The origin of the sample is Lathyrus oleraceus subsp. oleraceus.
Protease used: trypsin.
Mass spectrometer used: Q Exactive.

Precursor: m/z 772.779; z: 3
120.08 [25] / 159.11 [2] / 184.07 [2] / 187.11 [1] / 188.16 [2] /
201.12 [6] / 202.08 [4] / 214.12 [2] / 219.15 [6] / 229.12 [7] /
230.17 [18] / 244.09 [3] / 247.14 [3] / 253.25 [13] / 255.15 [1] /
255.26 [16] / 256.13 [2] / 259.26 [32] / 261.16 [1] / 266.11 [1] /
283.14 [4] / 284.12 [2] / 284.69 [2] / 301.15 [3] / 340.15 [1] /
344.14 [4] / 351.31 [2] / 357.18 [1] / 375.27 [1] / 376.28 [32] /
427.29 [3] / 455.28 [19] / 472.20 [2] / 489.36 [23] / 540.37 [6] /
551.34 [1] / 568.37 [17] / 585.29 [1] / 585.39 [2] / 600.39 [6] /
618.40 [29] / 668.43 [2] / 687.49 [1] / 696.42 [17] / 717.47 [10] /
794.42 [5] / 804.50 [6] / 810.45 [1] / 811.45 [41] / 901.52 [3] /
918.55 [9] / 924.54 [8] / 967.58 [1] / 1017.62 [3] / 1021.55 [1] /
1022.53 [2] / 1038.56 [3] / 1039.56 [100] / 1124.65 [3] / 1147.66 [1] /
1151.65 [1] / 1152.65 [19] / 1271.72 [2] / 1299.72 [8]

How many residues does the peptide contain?
A total of 16 residues.

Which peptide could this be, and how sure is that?
[+229.1629]-PQLQDLDIFVNSVEIK[+229.1629]
Estimated probability: 99%

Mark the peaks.
376.28: y1; 489.36: y2; 618.40: y3; 717.47: y4; 804.50: y5; 918.55: y6; 1017.62: y7; 455.28: b2; 568.37: b3; 696.42: b4; 811.45: b5; 924.54: b6; 1039.56: b7; 1152.65: b8; 1299.72: b9; 600.39: y3-H2O; 901.52: y6-NH3; 1147.66: y8-NH3; 551.34: b3-NH3; 794.42: b5-NH3; 1021.55: b7-H2O; 1022.53: b7-NH3; 427.29: a2; 540.37: a3; 668.43: a4; 1124.65: a8; 1271.72: a9; 159.11: internal SV-CO; 184.07: internal NS-H2O; 187.11: internal SV; 201.12: internal DL-CO; 202.08: internal NS; 214.12: internal VN; 219.15: internal FV-CO; 229.12: internal DL; 244.09: internal QD; 247.14: internal FV; 261.16: internal IF; 283.14: internal VNS-H2O; 301.15: internal VNS; 344.14: internal DLD; 357.18: internal LQD; 472.20: internal QDLD; 120.08: F immonium; 230.17: cleaved tag

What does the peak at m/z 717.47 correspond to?
Peak m/z 717.47 -> y4: the last 4 residues (VEIK), charge 1+.

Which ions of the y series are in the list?
y1, y2, y3, y4, y5, y6 and y7.

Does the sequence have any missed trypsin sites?
Missed cleavages: none.

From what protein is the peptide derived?
Vicilin (P13918, Pisum sativum), residues 279 to 294 (other genes whose proteins hold it: 4).